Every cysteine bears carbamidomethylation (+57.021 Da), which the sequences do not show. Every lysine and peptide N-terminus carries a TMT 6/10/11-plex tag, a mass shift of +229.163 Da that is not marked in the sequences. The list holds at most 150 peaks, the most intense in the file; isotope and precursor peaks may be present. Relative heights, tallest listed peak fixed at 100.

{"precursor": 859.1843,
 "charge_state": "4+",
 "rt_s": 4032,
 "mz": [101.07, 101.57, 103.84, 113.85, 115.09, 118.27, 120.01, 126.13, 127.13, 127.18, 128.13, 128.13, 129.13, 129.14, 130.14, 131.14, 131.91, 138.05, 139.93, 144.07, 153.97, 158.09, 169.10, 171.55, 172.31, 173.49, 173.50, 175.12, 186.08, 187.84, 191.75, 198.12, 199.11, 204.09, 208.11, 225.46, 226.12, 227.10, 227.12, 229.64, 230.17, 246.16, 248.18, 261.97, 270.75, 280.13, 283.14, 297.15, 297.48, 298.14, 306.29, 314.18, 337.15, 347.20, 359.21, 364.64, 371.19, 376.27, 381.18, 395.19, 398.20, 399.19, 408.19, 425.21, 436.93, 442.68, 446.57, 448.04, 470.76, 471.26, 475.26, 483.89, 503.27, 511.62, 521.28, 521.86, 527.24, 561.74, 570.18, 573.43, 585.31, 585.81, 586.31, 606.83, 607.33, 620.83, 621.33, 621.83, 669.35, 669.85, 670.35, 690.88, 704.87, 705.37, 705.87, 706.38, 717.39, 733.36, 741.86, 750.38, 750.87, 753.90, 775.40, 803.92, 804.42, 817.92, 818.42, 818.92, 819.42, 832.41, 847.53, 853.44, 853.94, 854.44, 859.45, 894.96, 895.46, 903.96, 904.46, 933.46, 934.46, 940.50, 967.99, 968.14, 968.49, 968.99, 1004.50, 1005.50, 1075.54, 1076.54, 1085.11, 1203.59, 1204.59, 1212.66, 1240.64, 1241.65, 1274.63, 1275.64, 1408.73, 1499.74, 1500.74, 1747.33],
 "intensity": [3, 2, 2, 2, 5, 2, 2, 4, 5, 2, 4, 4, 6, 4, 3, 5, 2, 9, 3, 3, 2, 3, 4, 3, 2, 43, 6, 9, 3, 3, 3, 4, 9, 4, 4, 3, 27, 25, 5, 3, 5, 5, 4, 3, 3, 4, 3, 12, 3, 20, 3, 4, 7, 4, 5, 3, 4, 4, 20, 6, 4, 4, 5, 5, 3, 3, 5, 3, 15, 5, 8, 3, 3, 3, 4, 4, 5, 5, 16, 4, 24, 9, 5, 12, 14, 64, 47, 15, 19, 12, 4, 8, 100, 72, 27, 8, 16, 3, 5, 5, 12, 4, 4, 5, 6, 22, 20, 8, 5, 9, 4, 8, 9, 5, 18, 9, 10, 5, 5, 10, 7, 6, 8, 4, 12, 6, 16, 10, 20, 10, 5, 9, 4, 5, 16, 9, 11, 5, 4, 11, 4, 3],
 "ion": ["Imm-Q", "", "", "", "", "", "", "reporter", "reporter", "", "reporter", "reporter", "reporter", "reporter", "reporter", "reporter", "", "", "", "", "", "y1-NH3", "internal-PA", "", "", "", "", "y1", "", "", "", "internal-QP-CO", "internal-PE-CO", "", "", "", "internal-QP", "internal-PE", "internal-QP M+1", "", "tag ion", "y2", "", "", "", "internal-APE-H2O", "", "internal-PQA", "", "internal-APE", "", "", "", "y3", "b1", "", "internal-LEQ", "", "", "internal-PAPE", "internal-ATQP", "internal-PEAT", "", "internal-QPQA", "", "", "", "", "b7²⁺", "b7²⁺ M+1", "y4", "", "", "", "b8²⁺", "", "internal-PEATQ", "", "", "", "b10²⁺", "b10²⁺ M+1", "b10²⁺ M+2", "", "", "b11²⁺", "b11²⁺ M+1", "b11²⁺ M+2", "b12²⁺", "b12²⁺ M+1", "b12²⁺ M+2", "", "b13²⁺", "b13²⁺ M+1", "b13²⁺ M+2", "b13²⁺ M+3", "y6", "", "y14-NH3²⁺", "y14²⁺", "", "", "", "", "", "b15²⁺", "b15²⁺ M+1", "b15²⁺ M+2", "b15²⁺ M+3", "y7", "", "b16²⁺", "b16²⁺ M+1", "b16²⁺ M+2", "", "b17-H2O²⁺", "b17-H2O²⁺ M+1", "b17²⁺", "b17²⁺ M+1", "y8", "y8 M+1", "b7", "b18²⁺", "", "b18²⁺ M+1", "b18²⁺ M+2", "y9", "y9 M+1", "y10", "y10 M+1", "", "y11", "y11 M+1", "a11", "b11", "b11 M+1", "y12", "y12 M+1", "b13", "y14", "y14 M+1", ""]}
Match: EARPAADTAGAPAPEATQPQAQAATDLEQTAR (0.99)
Modifications: only the fixed ones
Formula: C140[13C]4H234N43[15N]O53
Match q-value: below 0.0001

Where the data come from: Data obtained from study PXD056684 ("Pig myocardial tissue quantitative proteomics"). Species: Sus scrofa domesticus. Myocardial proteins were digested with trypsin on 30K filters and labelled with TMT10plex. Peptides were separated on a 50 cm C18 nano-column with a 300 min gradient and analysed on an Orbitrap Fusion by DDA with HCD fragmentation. Experimental condition: strain: Large White; material: myocardial tissue. Digestion: trypsin. Measured on Orbitrap Fusion (HCD).